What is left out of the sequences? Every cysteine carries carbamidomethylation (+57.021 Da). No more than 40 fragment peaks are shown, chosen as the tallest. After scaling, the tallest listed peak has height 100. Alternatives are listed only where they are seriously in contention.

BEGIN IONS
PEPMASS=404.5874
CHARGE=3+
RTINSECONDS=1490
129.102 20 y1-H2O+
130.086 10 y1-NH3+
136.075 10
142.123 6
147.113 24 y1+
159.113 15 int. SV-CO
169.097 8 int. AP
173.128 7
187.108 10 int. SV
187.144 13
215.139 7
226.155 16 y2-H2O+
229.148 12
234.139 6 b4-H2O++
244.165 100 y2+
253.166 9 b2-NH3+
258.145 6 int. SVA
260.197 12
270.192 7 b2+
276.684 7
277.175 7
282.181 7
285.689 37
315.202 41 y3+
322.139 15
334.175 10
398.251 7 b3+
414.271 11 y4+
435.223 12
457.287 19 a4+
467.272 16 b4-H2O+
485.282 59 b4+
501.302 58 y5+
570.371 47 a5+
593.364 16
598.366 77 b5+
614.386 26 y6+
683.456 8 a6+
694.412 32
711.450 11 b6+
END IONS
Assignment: LRQSLLSVAPK
Assignment confidence: high
Monoisotopic mass: 1210.7398 Da
Precursor mass error: +0.5 ppm
Cleavages seen: 9 of 10
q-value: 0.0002
Measured neutral mass: 1210.740 Da
Order not fixed by the main ion series: L1-R2

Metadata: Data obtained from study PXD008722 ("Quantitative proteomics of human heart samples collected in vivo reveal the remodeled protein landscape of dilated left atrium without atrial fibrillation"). The sample was taken from Homo sapiens. Sample conditions: material: right atrium biopsy; clinical group: mitral valve regurgitation; fraction: 5. Protease used: trypsin. Data were collected with HCD fragmentation on Q Exactive.